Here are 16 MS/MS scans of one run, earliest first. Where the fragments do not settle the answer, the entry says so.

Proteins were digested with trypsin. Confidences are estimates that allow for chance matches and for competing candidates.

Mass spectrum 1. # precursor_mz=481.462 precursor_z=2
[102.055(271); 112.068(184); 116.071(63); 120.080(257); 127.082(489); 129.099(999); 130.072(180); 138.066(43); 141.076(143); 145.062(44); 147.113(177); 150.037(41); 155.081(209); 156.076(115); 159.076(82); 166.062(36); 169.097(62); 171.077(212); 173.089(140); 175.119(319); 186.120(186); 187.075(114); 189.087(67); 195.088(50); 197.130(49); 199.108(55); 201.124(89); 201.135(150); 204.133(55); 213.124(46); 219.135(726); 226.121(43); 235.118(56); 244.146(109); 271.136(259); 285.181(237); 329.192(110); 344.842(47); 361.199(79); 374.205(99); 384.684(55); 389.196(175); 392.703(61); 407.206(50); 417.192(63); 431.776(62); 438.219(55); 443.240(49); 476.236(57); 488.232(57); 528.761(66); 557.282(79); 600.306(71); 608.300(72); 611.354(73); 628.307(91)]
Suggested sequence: none found

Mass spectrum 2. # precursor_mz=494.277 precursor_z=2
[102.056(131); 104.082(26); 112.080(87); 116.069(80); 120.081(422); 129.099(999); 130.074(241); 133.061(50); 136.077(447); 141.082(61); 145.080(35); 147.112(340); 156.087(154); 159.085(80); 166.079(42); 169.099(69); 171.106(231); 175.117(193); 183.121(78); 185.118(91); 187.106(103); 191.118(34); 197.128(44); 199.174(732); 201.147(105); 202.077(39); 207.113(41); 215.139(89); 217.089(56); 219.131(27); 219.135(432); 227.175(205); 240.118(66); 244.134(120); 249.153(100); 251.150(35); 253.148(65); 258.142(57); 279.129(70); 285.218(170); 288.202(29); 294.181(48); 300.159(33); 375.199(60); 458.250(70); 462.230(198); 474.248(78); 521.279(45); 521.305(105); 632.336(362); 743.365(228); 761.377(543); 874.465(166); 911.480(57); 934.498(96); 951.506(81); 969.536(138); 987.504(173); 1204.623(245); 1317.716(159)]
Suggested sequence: LLEGLSNNK [probable, 90%]
Chemical formula: C42H74N12O15
Monoisotopic mass: 986.5397 Da
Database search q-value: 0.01
Order not shown by the fragments: G4-L5
Interpreted peaks: 761.377 y7+; 632.336 y6+; 147.112 y1+; 743.365 y7-H2O+; 227.175 b2+; 462.230 y4+; 874.465 y8+; 102.056 imm. E; 375.199 y3+

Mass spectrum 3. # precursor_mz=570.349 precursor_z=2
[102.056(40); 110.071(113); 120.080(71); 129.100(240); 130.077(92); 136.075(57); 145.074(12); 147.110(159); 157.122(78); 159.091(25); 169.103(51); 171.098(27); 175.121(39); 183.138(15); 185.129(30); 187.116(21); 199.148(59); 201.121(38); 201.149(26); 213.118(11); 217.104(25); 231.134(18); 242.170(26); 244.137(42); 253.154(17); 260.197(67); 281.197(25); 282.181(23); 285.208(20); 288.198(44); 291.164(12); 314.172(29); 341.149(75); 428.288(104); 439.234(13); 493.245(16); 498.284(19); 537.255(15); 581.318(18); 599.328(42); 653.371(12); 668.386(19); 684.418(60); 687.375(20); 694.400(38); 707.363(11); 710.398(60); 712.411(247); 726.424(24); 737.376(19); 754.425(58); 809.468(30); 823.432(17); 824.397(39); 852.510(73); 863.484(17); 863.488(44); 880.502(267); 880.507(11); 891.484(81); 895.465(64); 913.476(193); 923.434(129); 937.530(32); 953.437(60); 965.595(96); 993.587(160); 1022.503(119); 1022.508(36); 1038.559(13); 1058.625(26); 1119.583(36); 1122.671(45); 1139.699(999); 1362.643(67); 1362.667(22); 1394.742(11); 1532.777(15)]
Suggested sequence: RNQVTLPALK [probable, 90%]
Chemical formula: C50H90N16O14
Monoisotopic mass: 1138.6822 Da
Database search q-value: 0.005
Order not shown by the fragments: R1-V4
Interpreted peaks: 1139.699 prec+; 880.502 b8+; 712.411 b6+; 993.587 b9+; 428.288 y4+; 965.595 a9+; 852.510 a8+; 260.197 y2+; 684.418 a6+; 599.328 b5+; 694.400 b6-H2O+; 809.468 b7+; 282.181 int(LPA); 498.284 b4+; 581.318 b5-H2O+; 863.484 b8-NH3+; 291.164 b5-H2O++

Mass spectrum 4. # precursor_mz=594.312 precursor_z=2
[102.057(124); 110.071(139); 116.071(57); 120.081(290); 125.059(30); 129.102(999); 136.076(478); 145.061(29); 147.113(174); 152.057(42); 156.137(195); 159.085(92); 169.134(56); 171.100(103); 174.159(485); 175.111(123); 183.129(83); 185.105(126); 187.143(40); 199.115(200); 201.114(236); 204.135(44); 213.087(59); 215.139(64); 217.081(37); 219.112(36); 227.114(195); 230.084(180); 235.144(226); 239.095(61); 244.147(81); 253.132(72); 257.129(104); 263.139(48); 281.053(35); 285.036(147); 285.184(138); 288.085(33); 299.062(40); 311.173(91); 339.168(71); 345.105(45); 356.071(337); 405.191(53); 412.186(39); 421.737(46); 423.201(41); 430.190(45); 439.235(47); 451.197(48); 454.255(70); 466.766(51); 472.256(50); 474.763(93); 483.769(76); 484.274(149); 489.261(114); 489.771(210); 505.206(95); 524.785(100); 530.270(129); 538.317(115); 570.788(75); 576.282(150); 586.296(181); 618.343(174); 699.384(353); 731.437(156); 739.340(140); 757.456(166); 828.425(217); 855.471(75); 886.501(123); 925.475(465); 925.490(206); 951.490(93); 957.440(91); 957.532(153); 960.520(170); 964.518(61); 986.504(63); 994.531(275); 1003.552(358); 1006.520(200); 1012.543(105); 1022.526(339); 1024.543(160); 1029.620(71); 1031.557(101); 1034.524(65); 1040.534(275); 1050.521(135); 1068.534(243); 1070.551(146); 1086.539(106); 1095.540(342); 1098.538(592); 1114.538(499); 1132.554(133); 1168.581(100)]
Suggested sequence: YVPEIFYTR [probable, 85%] / another sequence or form [unlikely, 15%]
Chemical formula: C58H82N12O15
Monoisotopic mass: 1186.6023 Da
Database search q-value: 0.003
Order not shown by the fragments: Y7-R9
Interpreted peaks: 136.076 imm. Y; 925.475 y7+; 699.384 y5+; 120.081 imm. F; 235.144 a2+; 828.425 y6+; 1006.520 y8-H2O+; 586.296 y4+; 1024.543 y8+; 263.139 b2+; 439.235 y3+

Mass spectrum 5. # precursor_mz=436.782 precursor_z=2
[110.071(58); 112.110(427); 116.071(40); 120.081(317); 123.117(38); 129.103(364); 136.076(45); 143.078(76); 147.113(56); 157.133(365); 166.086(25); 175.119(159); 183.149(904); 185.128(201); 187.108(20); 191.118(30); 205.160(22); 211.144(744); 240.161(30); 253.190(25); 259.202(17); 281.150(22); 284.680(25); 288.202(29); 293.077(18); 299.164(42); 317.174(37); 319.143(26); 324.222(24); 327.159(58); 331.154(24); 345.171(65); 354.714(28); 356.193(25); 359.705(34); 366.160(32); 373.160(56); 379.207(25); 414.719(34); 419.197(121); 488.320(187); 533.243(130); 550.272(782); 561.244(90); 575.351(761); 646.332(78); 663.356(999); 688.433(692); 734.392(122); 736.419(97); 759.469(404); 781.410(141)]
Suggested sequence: LAISSLIR [probable, 95%]
Chemical formula: C39H73N11O11
Monoisotopic mass: 871.5491 Da
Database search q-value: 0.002
Order not shown by the fragments: S5-L6
Interpreted peaks: 575.351 y5+; 688.433 y6+; 759.469 y7+; 157.133 a2+; 185.128 b2+; 488.320 y4+; 175.119 y1+; 288.202 y2+

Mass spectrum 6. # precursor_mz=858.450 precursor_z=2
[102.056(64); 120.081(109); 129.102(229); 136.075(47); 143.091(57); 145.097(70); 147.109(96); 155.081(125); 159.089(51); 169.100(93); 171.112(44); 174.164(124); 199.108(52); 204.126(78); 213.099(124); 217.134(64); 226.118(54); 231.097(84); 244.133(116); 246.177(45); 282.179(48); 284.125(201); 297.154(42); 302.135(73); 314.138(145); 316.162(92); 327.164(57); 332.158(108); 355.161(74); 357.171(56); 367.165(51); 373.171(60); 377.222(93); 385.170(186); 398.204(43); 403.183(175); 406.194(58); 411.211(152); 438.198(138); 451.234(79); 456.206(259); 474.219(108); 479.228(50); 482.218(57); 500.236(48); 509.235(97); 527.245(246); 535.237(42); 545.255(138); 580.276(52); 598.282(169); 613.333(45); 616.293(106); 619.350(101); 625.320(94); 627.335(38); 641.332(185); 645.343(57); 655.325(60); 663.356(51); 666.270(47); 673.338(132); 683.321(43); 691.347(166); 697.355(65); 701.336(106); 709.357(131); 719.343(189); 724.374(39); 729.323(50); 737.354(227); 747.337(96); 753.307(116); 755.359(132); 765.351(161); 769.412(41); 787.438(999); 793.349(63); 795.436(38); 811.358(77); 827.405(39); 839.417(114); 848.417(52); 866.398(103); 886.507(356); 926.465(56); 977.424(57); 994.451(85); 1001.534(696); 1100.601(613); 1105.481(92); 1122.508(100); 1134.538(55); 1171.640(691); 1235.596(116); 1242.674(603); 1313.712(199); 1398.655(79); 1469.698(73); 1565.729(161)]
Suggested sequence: ATETAAAVDVPALEMVK [confident, 99%]
Chemical formula: C74H126N18O26S
Monoisotopic mass: 1714.8811 Da
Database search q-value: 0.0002
Order not shown by the fragments: A1-E3, P11-A12, L13-E14, M15-K17
Interpreted peaks: 787.438 y7+; 1001.534 y9+; 1171.640 y11+; 1100.601 y10+; 1242.674 y12+; 886.507 y8+; 456.206 b5-H2O+; 527.245 b6-H2O+; 129.102 y1-H2O+; 284.125 b3-H2O+; 1313.712 y13+; 385.170 b4-H2O+; 641.332 int(PALEMV); 403.183 b4+; 598.282 b7-H2O+; 545.255 b6+; 155.081 b2-H2O+; 474.219 b5+; 616.293 b7+; 619.350 y5+; 377.222 y3+; 231.097 int(TE); 302.135 b3+; 145.097 a2+; 697.355 b8-H2O+; 102.056 imm. E; 373.171 int(ETAA); 282.179 int(PAL); 613.333 y12-NH3++; 171.112 int(AV)

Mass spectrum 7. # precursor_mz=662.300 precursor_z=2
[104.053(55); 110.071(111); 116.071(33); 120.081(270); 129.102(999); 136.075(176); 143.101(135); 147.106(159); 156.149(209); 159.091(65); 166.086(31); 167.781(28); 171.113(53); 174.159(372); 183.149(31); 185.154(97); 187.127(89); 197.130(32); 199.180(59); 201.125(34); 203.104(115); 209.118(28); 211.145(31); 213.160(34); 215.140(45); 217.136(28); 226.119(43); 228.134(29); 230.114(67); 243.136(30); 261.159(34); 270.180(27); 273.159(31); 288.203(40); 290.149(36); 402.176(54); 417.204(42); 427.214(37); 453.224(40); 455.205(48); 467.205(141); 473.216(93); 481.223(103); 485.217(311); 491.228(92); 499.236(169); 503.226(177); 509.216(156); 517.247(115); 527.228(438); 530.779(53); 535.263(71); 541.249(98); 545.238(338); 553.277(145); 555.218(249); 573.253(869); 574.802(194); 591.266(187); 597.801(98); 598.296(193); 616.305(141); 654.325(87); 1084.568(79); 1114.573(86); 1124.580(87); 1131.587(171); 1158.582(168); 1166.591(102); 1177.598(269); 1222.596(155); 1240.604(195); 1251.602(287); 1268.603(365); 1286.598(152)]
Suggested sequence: no confident match

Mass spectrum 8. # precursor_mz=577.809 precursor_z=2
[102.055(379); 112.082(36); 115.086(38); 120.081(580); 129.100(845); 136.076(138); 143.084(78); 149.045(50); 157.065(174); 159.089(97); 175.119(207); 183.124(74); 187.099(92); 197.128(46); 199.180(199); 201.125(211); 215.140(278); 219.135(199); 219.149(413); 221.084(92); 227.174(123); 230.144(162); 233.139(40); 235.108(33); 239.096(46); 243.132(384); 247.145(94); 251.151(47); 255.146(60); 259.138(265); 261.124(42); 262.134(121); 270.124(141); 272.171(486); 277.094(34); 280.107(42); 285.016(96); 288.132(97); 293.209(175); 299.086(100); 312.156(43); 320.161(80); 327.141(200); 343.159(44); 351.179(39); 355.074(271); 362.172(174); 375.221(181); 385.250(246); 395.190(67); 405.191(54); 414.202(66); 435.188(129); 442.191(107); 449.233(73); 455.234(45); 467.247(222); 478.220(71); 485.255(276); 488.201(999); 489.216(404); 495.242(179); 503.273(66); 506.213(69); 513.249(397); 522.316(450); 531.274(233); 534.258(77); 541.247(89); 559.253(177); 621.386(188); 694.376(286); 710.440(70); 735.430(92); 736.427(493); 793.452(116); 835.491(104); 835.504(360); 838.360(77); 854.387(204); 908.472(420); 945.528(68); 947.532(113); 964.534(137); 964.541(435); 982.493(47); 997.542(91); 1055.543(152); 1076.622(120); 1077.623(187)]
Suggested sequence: no reliable match

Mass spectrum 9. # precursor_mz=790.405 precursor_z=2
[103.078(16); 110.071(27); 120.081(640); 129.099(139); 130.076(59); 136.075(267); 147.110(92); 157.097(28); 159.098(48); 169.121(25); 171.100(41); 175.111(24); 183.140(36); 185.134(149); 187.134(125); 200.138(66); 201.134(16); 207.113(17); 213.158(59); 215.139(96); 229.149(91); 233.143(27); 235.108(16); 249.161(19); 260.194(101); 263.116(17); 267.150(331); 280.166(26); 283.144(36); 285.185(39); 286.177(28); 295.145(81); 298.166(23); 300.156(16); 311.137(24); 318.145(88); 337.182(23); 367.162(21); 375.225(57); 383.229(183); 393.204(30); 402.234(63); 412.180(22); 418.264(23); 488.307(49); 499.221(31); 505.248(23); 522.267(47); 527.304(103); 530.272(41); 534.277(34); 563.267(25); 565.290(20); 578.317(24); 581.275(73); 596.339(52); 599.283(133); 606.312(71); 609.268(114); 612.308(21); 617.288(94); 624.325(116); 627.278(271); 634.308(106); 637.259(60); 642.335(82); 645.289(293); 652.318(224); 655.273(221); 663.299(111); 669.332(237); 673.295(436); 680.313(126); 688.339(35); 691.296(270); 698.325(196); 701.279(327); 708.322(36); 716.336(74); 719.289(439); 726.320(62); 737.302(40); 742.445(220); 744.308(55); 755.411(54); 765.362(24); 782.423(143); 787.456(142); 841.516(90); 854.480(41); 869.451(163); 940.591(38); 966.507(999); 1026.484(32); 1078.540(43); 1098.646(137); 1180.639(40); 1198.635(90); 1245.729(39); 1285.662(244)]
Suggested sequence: unidentified

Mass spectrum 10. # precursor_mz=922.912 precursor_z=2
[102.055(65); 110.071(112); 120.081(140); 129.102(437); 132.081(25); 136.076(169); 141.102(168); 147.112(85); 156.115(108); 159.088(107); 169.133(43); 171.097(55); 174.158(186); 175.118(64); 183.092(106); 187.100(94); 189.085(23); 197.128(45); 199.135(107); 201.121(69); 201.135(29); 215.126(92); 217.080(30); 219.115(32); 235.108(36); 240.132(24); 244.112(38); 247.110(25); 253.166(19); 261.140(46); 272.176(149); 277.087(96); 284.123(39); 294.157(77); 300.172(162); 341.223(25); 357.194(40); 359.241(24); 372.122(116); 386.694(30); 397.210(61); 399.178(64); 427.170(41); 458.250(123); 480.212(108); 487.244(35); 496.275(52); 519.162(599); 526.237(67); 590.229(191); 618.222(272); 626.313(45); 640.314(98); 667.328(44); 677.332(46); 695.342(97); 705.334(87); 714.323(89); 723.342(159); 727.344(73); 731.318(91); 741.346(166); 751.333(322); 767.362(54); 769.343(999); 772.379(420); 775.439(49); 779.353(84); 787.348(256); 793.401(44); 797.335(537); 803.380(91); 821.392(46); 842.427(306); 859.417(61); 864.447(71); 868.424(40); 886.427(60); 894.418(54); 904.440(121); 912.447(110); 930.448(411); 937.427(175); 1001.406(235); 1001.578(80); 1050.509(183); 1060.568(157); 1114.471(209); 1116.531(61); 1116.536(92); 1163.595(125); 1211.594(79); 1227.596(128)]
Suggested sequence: (-17.03)-QMEM(+15.99)VILGTEYAGEM(+15.99)K [probable, 95%]
Chemical formula: C78H125N17O28S3
Monoisotopic mass: 1843.8042 Da
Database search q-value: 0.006
Order not shown by the fragments: Q1-E3, G8-E10, Y11-A12, G13-M15
Interpreted peaks: 519.162 b4+; 129.102 y1-H2O+; 618.222 b5+; 1001.406 y9+; 1114.471 b10-NH3+; 590.229 a5+; 1050.509 y10-CH4SO+; 937.427 y9-CH4SO+; 136.076 imm. Y; 1227.596 y11+; 1163.595 y11-CH4SO+; 372.122 b3+; 480.212 y4+; 731.318 b6+; 714.323 y6+; 147.112 y1+; 779.353 y7-CH4SO+; 102.055 imm. E

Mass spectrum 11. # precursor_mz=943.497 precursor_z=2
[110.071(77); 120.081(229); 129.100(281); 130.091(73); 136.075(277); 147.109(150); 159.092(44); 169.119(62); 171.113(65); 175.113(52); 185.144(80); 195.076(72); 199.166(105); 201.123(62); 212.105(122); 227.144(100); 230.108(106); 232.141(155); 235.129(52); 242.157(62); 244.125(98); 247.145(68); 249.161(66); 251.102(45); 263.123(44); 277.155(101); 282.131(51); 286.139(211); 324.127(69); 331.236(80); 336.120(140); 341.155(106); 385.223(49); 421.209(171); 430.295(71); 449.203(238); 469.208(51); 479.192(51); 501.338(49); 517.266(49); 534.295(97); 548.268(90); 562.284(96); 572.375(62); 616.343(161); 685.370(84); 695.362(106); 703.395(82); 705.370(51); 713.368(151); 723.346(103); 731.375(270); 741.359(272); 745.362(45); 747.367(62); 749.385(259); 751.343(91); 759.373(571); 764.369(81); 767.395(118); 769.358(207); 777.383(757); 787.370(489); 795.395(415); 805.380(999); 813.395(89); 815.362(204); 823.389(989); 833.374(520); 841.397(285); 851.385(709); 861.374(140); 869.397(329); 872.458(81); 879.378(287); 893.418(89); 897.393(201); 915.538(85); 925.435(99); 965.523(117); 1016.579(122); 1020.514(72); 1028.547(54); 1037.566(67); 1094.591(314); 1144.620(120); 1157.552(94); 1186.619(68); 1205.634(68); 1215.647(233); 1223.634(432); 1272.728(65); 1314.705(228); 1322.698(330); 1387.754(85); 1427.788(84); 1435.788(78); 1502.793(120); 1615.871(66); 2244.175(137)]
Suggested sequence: no peptide assigned

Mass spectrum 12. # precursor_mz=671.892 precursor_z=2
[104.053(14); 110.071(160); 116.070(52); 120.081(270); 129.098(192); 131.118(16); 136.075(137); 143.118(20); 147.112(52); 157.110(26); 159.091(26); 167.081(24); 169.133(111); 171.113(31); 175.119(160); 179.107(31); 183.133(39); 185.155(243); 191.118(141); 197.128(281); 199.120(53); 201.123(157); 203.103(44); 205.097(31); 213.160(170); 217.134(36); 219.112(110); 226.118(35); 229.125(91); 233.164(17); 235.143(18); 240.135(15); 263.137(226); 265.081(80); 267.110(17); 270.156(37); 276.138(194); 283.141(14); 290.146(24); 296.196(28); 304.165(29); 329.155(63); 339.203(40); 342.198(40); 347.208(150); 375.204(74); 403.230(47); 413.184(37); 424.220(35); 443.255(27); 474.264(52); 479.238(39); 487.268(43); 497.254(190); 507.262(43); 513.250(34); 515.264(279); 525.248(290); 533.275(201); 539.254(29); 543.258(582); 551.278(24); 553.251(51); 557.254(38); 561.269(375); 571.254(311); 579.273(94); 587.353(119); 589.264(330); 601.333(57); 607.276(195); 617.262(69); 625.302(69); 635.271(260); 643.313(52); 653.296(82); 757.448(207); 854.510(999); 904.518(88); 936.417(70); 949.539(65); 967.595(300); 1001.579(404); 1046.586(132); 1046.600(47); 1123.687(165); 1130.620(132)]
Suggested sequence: LVEPFGILEVAR [probable, 95%]
Chemical formula: C63H103N15O17
Monoisotopic mass: 1341.7656 Da
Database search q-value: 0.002
Order not shown by the fragments: L1-V2, G6-I7, E9-A11
Interpreted peaks: 1001.579 y9+; 120.081 imm. F; 757.448 y7+; 213.160 b2+; 175.119 y1+; 1130.620 y10+; 587.353 y5+; 904.518 y8+; 474.264 y4+; 342.198 b3+; 157.110 y1-H2O+
Probably co-isolated: AFGVLPQLIIDR [z=2] - 219.112 b2+; 290.146 y2+; 375.204 b4+; 403.230 y3+; 854.510 y7+; 967.595 y8+; 1123.687 y10+

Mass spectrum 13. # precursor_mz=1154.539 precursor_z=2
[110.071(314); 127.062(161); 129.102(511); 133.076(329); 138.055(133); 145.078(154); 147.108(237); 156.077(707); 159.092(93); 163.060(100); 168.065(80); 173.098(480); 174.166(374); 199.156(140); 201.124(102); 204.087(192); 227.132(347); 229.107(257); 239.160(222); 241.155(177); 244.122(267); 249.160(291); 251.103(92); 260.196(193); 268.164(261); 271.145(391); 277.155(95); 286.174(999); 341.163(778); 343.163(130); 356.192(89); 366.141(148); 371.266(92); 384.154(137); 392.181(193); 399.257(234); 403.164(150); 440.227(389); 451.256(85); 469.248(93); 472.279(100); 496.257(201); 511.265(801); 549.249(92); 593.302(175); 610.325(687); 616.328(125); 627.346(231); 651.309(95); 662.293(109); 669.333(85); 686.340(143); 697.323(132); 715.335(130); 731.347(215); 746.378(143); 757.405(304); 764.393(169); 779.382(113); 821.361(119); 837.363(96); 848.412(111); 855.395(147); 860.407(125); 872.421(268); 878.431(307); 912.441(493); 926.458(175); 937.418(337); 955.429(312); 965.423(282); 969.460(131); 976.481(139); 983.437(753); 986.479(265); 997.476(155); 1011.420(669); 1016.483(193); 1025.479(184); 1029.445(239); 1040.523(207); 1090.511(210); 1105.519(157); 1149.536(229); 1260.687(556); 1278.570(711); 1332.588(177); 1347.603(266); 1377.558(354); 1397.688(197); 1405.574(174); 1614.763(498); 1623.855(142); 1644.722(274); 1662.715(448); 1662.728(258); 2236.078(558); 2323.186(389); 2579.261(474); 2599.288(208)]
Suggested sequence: unassigned

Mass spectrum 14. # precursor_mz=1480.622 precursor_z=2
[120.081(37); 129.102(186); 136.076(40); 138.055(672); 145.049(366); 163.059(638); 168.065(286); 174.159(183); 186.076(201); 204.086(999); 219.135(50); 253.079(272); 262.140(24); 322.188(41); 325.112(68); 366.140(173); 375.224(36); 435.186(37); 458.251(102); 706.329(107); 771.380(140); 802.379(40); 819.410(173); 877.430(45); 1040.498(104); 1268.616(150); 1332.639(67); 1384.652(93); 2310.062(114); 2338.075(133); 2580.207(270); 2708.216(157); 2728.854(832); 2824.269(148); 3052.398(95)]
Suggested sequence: none found

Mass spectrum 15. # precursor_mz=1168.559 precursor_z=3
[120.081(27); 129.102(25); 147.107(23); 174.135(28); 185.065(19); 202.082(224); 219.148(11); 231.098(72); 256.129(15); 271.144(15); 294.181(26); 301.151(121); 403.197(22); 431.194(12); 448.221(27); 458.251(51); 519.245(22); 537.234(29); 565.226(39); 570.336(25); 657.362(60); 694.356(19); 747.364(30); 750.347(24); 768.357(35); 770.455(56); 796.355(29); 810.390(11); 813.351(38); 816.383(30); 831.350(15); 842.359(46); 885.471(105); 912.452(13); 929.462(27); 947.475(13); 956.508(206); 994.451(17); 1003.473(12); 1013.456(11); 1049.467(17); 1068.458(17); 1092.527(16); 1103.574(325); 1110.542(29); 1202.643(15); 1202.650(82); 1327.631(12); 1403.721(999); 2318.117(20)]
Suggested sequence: no confident match

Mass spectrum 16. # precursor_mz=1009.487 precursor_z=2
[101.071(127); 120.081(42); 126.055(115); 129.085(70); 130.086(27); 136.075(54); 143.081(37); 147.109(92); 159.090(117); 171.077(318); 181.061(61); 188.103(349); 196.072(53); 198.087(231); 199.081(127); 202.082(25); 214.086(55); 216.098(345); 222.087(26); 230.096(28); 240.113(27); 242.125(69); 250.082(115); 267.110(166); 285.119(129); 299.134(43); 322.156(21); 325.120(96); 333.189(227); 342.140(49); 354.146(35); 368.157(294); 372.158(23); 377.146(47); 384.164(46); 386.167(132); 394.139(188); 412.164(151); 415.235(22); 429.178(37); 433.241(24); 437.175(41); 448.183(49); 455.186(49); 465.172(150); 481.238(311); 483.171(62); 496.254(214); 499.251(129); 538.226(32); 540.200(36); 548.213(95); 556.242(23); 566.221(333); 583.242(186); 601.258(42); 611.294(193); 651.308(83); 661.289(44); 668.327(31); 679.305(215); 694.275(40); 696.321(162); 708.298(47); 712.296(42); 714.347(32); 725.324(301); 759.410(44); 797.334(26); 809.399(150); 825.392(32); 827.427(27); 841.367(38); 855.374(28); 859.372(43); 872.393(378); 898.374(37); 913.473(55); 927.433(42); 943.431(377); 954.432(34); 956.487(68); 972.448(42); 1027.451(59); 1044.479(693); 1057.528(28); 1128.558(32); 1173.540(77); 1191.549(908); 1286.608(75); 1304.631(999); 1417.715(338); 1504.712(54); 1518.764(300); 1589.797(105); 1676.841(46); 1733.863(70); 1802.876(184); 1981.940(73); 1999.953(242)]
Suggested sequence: none found